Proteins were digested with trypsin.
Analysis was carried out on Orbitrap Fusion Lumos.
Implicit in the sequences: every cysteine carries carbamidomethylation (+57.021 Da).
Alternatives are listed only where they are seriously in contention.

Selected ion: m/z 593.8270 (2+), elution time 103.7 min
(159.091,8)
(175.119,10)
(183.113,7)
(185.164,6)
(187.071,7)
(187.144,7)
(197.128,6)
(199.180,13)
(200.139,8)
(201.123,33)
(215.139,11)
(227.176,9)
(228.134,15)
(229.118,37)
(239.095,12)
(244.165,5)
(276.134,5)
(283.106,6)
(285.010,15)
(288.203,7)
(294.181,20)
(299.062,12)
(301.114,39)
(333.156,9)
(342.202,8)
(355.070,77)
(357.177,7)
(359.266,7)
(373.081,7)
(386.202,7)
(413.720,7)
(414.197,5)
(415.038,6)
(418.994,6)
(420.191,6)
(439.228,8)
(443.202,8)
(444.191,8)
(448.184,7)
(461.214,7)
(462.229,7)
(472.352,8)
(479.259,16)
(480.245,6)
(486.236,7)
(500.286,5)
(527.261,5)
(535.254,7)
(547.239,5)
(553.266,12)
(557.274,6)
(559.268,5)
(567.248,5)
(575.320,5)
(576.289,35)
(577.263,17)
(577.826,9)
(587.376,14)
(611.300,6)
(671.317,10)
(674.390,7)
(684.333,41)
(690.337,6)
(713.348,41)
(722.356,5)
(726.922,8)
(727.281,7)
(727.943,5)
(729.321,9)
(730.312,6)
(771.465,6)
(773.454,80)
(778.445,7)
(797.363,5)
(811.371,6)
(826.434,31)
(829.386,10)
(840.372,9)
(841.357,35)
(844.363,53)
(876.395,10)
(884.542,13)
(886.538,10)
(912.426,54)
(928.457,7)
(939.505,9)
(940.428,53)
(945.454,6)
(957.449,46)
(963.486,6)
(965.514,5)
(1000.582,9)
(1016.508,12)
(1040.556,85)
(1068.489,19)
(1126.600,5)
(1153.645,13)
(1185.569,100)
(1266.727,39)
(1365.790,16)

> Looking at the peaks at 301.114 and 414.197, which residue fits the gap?
Here the gap is 113.083, a match for leucine or isoleucine (L/I) with its residue mass of 113.084.

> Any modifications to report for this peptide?
No, there is none to report.

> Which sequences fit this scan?
ADNIWDILVK (firm, 99%)

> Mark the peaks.
- 359.27: y3
- 472.35: y4
- 587.38: y5
- 773.45: y6
- 886.54: y7
- 1000.58: y8
- 187.07: b2
- 301.11: b3
- 414.20: b4
- 283.11: b3-H2O
- 386.20: a4
- 159.09: imm W
Probably co-isolated: QGFQLDQTSVLITILHHTYR/4 at m/z 593.32, with y1 175.12, b3 333.16, y3 439.23, b4 461.21, y4 576.29, y5 713.35, y6 826.43, y8 1040.56, y9 1153.65, y10 1266.73